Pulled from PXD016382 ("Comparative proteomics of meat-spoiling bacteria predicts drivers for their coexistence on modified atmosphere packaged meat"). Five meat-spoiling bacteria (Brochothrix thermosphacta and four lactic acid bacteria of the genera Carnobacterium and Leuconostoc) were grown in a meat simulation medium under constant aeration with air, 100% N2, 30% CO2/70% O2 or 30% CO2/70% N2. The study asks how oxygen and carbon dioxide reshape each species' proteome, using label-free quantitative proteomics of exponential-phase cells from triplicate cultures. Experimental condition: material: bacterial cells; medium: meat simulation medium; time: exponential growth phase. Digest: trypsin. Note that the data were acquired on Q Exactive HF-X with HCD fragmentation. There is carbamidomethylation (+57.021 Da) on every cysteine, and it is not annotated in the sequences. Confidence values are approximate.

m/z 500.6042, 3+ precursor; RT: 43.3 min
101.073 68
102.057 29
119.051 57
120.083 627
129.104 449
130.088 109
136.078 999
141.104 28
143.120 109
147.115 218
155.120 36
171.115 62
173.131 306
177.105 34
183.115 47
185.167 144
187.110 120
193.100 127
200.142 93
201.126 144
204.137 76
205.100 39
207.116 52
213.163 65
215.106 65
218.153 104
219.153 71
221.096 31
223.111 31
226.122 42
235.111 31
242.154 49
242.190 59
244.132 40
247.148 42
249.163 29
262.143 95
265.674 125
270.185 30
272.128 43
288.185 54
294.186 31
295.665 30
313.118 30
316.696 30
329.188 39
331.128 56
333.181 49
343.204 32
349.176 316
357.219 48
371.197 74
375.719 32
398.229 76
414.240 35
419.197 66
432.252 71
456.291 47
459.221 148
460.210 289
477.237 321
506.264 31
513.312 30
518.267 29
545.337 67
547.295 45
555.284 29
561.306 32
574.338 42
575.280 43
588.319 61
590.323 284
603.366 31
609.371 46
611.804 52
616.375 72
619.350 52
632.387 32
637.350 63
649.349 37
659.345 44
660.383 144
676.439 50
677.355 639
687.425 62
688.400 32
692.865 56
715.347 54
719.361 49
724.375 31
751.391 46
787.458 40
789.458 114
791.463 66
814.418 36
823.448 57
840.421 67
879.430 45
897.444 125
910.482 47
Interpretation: LKDVFGYSLQSDK (prob. 99%)
Modified residues: none; Calculated mass: 1498.7668 Da; Error: +16.0 ppm; Matched intensity: 67%; Source protein: Mannose-6-phosphate isomerase (manA, A0AAW8R8Z0); Position in protein: 21-33; Neutral mass: 1498.791 Da
Peak annotations: 136.08 -> Y immonium, 677.36 -> y6, 120.08 -> F immonium, 129.10 -> y1-H2O, 477.24 -> y4, 349.18 -> y3, 173.13 -> int SL-CO, 460.21 -> y4-NH3, 590.32 -> y5, 147.12 -> y1, 201.13 -> int SL, 660.38 -> b6, 193.10 -> int GY-CO, 897.44 -> y8, 187.11 -> int DV-CO, 130.09 -> y1-NH3, 262.14 -> y2, 219.15 -> int VF-CO, 101.07 -> Q immonium, 840.42 -> y7, 419.20 -> int DVFG, 215.11 -> int DV, 242.19 -> b2, 823.45 -> b7, 331.13 -> int QSD, 242.15 -> int LQ, 357.22 -> b3, 183.12 -> int SL-H2O, 910.48 -> b8, 456.29 -> b4, 879.43 -> y8-H2O, 659.35 -> y6-H2O, 247.15 -> int VF, 244.13 -> y2-H2O, 329.19 -> int SLQ, 205.10 -> int FG, 177.11 -> int FG-CO, 343.20 -> int KDV, 632.39 -> a6, 221.10 -> int GY, 313.12 -> int QSD-H2O, 295.67 -> y5 2+